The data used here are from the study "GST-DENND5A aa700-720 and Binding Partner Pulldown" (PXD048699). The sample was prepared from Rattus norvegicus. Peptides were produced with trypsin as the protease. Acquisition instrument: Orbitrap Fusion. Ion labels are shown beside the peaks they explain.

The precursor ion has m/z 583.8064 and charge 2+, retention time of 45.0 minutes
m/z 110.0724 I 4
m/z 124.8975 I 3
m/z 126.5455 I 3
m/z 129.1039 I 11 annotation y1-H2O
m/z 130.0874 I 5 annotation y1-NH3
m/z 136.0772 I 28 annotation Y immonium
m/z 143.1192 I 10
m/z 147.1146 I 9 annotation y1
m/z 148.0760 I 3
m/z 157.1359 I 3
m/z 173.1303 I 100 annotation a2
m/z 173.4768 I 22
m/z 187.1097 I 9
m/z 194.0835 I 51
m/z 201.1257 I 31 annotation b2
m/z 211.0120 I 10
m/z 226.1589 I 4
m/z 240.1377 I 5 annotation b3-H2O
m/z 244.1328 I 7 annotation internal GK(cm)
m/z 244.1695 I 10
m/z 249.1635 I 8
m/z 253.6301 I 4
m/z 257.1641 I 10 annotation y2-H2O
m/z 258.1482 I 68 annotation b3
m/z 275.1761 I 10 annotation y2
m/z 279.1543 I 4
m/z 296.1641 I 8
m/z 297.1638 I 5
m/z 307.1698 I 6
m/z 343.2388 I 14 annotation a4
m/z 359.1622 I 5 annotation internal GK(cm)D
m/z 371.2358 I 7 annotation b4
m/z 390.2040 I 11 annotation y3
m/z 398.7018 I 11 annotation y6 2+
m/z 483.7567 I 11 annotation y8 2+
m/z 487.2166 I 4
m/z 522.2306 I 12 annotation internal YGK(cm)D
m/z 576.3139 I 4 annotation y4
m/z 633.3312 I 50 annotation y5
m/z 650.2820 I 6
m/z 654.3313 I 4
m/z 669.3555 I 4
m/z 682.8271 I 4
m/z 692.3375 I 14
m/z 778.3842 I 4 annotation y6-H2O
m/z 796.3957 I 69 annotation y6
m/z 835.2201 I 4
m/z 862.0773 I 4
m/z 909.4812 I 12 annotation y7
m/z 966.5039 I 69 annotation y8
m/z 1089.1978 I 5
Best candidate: SLGLYGK(cm)DQK
Probability: 0.75
Precursor neutral mass: 1165.598 Da